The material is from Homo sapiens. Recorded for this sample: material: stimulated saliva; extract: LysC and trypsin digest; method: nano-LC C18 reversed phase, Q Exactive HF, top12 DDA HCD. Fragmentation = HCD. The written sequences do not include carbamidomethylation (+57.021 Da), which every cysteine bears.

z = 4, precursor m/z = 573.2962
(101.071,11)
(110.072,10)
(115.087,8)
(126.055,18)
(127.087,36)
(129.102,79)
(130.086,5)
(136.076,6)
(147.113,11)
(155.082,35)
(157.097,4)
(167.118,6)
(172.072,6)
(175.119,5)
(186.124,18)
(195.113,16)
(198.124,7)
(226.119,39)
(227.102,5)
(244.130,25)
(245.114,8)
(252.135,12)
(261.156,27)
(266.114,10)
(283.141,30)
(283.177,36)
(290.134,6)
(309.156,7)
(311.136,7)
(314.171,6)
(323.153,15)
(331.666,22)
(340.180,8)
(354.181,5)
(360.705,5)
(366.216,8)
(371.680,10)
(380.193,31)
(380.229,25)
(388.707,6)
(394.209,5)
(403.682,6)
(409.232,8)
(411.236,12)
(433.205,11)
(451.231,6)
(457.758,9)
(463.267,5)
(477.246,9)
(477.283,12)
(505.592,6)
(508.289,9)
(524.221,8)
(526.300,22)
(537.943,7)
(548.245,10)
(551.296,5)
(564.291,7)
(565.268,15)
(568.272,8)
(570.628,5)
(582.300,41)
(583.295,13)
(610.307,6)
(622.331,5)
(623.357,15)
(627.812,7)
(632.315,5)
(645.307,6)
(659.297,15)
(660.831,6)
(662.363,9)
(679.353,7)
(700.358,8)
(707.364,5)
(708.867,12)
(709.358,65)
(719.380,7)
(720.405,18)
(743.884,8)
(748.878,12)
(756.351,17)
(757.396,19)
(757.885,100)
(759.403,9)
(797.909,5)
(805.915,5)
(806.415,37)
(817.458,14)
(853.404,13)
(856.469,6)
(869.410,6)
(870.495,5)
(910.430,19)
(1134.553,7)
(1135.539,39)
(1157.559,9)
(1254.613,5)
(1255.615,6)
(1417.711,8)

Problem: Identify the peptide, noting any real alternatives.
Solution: GNKPQGPPPPGKPQGPPPQ[Deamidated]GDNK (0.98)

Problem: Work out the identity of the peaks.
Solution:
y(1): 147.113
y(2): 261.156
y(4): 433.205
y(6): 659.297
y(7): 756.351
y(8): 853.404
y(9): 910.430
y(11): 1135.539
y(11)++: 568.272
y(12)++: 632.315
y(13)++: 660.831
y(14): 1417.711
y(14)++: 709.358
y(15)++: 757.885
y(15)+++: 505.592
y(16)++: 806.415
y(16)+++: 537.943
b(2): 172.072
b(6): 582.300
b(7): 679.353
b(7)++: 340.180
b(8)++: 388.707
b(15)++: 719.380
y(1)-H2O: 129.102
y(1)-NH3: 130.086
y(2)-NH3: 244.130
y(14)-H2O++: 700.358
y(15)-H2O++: 748.878
b(3)-NH3: 283.141
b(4)-NH3: 380.193
b(6)-H2O: 564.291
b(6)-NH3: 565.268
b(7)-NH3++: 331.666
b(10)-NH3++: 477.246
b(16)-NH3++: 759.403
internal GP-CO: 127.087
internal GP: 155.082
internal PP-CO: 167.118
internal GK: 186.124
internal PP: 195.113
internal PQ-CO: 198.124
internal PQ: 226.119
internal PQ[Deamidated]: 227.102
internal GPP: 252.135
internal PGK: 283.177
internal PPGK: 380.229
internal KPQG: 411.236
internal PPPGK: 477.283
internal PGKPQ: 508.289
imm Q: 101.071